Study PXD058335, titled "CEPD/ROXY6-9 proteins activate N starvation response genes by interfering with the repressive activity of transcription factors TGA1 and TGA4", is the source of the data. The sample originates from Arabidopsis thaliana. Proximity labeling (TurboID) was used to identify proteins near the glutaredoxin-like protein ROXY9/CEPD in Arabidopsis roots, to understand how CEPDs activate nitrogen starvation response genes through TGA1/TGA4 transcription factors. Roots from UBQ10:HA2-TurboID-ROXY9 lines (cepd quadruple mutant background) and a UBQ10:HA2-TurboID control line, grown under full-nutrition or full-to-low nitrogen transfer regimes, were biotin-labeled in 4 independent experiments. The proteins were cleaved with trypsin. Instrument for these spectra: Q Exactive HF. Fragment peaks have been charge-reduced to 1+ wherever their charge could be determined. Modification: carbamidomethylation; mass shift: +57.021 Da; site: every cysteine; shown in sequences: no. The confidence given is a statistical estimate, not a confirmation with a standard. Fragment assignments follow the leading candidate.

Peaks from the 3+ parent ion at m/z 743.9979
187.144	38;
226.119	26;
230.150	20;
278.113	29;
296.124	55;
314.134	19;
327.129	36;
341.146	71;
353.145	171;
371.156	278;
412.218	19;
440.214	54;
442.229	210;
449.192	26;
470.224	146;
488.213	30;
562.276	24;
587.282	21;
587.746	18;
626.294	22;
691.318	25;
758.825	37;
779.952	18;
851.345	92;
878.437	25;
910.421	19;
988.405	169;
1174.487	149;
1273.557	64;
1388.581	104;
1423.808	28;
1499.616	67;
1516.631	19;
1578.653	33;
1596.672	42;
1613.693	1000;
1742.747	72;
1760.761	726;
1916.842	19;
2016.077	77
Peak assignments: {"449.192": "y3", "562.276": "y4", "691.318": "y5", "851.345": "y6", "988.405": "y7", "1174.487": "y8", "587.746": "y8(2+)", "1273.557": "y9", "1388.581": "y10", "1516.631": "y11", "758.825": "y11(2+)", "1613.693": "y12", "1760.761": "y13", "1916.842": "y15", "314.134": "b3", "371.156": "b4", "470.224": "b5", "1499.616": "y11-NH3", "1596.672": "y12-NH3", "1742.747": "y13-H2O", "296.124": "b3-H2O", "353.145": "b4-H2O", "442.229": "a5", "226.119": "internal PQ", "341.146": "internal PQD", "440.214": "internal PQDV", "488.213": "internal FPQD", "626.294": "internal PQDVW"}
Matches:
* [Gln->pyro-Glu]-QTTGVFPQDVWHCEICNR	very high
Formula: C96H140N28O30S2
Monoisotopic mass: 2228.9732 Da
Precursor error: -0.6 ppm
Matched intensity: 91%
Bond coverage: 13 of 17
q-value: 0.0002
Neutral mass: 2228.972 Da